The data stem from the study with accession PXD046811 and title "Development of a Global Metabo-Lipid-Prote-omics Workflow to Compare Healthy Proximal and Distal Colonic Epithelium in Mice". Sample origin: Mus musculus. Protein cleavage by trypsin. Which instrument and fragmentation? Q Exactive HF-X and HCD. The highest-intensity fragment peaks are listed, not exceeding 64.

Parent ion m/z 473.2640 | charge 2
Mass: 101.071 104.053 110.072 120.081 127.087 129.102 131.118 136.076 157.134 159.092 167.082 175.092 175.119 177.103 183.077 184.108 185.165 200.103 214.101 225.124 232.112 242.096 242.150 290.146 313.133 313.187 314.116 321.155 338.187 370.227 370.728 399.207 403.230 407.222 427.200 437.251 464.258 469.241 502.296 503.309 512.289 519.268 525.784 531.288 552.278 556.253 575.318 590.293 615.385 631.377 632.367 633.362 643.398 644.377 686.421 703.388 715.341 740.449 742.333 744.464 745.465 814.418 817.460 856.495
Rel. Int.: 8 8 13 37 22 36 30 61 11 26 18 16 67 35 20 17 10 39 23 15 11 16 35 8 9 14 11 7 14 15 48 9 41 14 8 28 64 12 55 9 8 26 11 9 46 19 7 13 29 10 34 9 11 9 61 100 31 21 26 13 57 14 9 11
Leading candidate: QMALVLDR (very strong, 99%)
PTMs: none
Molecular formula: C40H72N12O12S
Intensity explained: 27%
Bonds covered: 7 of 7
Protein match: Triokinase/FMN cyclase (Tkfc, Q8VC30)
Protein positions: 373-380
Organism: Mus musculus
Order not shown by the fragments: none
What each peak is: 175.119 -> y1, 464.258 -> prec-H2O 2+, 686.421 -> y6, 502.296 -> y4, 403.230 -> y3, 615.385 -> y5, 242.096 -> b2-H2O, 314.116 -> b3-NH3, 232.112 -> a2, 817.460 -> y7, 313.133 -> b3-H2O, 290.146 -> y2, 101.071 -> a1, 104.053 -> imm M, 427.200 -> b4-NH3